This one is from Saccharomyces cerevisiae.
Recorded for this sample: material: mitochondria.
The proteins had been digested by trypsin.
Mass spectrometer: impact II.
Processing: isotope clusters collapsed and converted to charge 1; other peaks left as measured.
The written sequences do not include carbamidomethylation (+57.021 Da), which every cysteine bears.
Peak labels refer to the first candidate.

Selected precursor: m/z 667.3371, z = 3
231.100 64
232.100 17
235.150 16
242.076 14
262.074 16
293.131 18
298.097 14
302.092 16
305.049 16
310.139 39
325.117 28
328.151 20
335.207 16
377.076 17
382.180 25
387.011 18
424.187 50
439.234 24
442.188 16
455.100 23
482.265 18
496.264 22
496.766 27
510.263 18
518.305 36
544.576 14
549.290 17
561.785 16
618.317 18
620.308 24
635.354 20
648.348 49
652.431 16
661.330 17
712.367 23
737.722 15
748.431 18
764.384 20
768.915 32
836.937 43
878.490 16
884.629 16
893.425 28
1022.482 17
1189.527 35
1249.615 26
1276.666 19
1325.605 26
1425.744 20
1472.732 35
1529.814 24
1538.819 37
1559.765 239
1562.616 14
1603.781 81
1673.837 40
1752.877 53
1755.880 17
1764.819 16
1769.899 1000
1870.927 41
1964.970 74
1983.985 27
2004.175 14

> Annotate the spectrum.
- y5, 648.348
- y7 +NM, 893.425
- y8 +E, 1022.482
- y12, 1472.732
- y13 +S, 1559.765
- y14++ +L, 836.937
- y15 +P, 1769.899
- y16 +T, 1870.927
- b2 +ET, 231.100
- b3 +P, 328.151
- y15-NH3, 1752.877
- b3-H2O, 310.139
- b5-H2O, 510.263
- parent-H2O+++, 661.330
- int(PLSSIH), 635.354

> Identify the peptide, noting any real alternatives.
ETPLSSIHLENMLSLCR (very high)

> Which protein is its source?
Flavin prenyltransferase PAD1, mitochondrial (PAD1, P33751), residues 176 to 192.

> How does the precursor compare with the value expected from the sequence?
Error in ppm: +1.4 (calculated m/z 667.3362).

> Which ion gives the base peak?
The peak at m/z 1769.899 comes from y15, that is, the last 15 residues (PLSSIHLENMLSLCR), charge 1+.

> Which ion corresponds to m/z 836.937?
Assignment for m/z 836.937: y14++, i.e. the last 14 residues (LSSIHLENMLSLCR), charge 2+.